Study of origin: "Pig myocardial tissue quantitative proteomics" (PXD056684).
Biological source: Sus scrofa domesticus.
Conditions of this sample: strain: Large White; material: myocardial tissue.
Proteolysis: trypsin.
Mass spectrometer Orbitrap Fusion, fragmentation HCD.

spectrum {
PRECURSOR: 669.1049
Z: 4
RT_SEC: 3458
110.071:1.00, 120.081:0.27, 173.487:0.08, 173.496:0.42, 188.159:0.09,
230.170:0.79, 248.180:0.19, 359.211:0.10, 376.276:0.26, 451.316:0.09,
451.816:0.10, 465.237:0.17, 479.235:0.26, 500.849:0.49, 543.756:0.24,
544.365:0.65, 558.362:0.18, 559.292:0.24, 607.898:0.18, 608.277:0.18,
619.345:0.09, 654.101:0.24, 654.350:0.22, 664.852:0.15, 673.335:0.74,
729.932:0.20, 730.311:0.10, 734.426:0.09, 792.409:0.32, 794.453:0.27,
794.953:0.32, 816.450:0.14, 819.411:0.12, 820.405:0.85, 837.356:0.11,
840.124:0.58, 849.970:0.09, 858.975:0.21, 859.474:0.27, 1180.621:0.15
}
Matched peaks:
- y1, 376.28
- y3, 544.37
- y4^2, 451.32
- y5^2, 500.85
- y6^2, 558.36
- y7^2, 607.90
- y9^2, 729.93
- y10^2, 794.45
- y11^2, 858.98
- b1, 359.21
- b3, 559.29
- b4, 673.34
- b5, 820.41
- b6^2, 479.24
- b7^2, 543.76
- b8^2, 608.28
- b10^2, 730.31
- b12^2, 837.36
- y11-H2O^2, 849.97
- a5, 792.41
- p-NH3^4, 664.85
- imm. H, 110.07
- imm. F, 120.08
- whole tag, 230.17
- y4^2+i, 451.82
- y10^2+i, 794.95
- y11^2+i, 859.47
Proposed sequence: (+229.16)-EAENFHEEEDVDVK(+229.16)PAK(+229.16)
Chance of being right: 99%
Mods: a TMT 6/10/11-plex tag on the N-terminus, a TMT 6/10/11-plex tag on K14 and a TMT 6/10/11-plex tag on K17; Chemical formula: C109[13C]12H188N25[15N]3O39; Error: +0.1 ppm; Share of listed intensity explained: 77%; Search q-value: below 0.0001; Measured neutral mass: 2672.390 Da; Residues whose order the peaks leave open: A2-E3, E9-D10, P15-A16